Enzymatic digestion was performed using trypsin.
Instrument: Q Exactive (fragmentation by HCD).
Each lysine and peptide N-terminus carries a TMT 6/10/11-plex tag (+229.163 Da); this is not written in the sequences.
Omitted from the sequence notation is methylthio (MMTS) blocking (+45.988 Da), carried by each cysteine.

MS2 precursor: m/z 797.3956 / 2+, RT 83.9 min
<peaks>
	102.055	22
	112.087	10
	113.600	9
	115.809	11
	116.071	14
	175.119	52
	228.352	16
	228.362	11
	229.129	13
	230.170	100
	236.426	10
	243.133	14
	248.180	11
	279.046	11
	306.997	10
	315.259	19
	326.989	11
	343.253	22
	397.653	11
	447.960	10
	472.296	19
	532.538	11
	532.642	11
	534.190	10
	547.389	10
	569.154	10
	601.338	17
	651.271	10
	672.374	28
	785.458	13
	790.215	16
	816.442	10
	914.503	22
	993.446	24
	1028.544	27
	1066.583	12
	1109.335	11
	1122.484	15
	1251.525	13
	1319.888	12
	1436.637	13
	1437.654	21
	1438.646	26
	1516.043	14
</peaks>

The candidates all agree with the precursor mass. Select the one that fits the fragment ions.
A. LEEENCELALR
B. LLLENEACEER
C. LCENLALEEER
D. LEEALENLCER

D
Matched b and y ions by option: 7 for A, 3 for B, 3 for C and 11 for D.

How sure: firm
Peak assignments:
y1 175.119
y8 993.446
y9 1122.484
y10 1251.525
b1 343.253
b2 472.296
b3 601.338
b4 672.374
b5 785.458
b6 914.503
b7 1028.544
a1 315.259
immonium E 102.055
immonium R-NH3 112.087
tag ion 230.170